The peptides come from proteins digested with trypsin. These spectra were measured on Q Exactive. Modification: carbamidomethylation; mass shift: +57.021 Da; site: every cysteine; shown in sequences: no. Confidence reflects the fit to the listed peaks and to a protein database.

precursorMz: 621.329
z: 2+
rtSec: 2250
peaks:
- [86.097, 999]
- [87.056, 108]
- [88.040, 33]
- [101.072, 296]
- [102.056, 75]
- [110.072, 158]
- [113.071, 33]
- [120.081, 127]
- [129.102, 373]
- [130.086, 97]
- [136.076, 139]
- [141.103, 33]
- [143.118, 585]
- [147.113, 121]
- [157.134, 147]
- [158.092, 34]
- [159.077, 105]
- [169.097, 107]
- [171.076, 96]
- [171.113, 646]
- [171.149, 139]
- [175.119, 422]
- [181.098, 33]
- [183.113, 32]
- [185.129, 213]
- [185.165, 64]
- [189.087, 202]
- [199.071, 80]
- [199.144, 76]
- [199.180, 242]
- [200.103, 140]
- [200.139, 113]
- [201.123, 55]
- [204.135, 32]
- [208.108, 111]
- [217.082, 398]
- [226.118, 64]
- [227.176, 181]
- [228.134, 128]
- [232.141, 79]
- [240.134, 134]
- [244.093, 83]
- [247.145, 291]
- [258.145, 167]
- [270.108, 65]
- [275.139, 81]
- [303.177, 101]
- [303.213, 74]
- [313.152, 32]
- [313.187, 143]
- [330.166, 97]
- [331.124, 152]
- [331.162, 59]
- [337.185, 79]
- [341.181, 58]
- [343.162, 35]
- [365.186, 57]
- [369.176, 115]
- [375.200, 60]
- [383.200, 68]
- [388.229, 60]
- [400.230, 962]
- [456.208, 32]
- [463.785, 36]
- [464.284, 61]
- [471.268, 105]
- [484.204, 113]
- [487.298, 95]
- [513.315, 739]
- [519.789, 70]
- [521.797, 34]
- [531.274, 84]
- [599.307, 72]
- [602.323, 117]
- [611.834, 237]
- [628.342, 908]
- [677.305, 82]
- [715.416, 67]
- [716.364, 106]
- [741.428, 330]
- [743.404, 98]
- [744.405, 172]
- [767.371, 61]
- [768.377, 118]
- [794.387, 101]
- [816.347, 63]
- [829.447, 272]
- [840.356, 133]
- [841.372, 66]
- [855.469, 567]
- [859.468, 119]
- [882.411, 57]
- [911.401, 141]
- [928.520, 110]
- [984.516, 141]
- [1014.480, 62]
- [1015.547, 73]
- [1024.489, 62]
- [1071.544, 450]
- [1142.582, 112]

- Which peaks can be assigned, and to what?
  imm(L/I) at 86.097; imm(N) at 87.056; imm(D) at 88.040; imm(E) at 102.056; int PA-CO at 141.103; a(2) at 143.118; y(1)-NH3 at 158.092; int AS at 159.077; int PA at 169.097; b(2) at 171.113; y(1) at 175.119; int SE-CO at 189.087; int SE-H2O at 199.071; int NL-CO at 200.139; int SE at 217.082; int PAG at 226.118; int NL at 228.134; y(2) at 232.141; b(3)-H2O at 240.134; int EN at 244.093; b(3) at 258.145; y(3) at 303.177; int SEN at 331.124; int NLD at 343.162; b(4)-H2O at 369.176; y(4)-NH3 at 383.200; y(4) at 400.230; b(5)-NH3 at 484.204; y(5) at 513.315; y(6) at 628.342; y(7) at 741.428; y(8) at 855.469; y(9) at 984.516; y(10) at 1071.544; y(11) at 1142.582

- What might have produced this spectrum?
  VASENLDLPAGR
Est. probability: 0.99

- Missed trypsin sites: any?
  The peptide contains none.

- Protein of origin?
  Efflux transporter, AcrB/AcrD/AcrF family, inner membrane component (MXAN_0667, Q1DEI8), residues 206 to 217.

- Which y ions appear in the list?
  y1, y2, y3, y4, y5, y6, y7, y8, y9, y10 and y11.

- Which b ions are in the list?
  b2 and b3.